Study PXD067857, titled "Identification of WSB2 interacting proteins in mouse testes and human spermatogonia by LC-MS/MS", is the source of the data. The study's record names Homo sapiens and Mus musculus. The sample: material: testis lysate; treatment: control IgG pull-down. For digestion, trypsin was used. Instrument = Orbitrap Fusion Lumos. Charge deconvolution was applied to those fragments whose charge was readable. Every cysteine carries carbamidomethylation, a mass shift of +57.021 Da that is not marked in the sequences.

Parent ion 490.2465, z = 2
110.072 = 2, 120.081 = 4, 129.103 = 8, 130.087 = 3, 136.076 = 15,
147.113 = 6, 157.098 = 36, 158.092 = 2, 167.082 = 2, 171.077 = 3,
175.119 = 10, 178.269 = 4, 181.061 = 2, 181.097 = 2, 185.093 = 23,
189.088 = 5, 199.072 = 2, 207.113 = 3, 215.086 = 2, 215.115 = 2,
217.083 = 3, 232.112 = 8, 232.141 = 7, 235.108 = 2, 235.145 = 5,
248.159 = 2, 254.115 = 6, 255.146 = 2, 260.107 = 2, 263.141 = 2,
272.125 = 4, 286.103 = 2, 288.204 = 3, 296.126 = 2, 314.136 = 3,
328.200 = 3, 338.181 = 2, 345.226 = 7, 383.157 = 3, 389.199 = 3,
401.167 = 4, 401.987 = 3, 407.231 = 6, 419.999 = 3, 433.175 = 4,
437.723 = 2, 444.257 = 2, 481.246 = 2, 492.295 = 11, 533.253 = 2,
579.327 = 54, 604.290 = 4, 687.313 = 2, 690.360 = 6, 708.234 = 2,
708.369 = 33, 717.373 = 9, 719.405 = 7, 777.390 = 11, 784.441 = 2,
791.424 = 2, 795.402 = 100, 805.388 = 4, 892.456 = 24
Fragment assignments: 175.12 is y1 +R | 232.14 is y2 +G | 345.23 is y3 +I | 492.30 is y4 +F | 579.33 is y5 +S | 708.37 is y6 +E | 795.40 is y7 +S | 892.46 is y8 +P | 185.09 is b2 +SP | 272.13 is b3 +S | 401.17 is b4 +E | 158.09 is y1-NH3 | 215.12 is y2-NH3 | 328.20 is y3-NH3 | 690.36 is y6-H2O | 777.39 is y7-H2O | 389.20 is y7-H2O^2+ | 437.72 is y8-H2O^2+ | 167.08 is b2-H2O | 254.12 is b3-H2O | 383.16 is b4-H2O | 157.10 is a2 | 481.25 is parent-H2O^2+ | 189.09 is internal SE-CO | 199.07 is internal SE-H2O | 207.11 is internal SF-CO | 217.08 is internal SE | 235.11 is internal SF | 296.13 is internal PSE-H2O | 314.14 is internal PSE | 120.08 is immonium F
Candidate: SPSESFIGR
Confidence: very high
Theoretical neutral mass: 978.4771 Da | Intensity explained: 76% | Measured neutral mass: 978.478 Da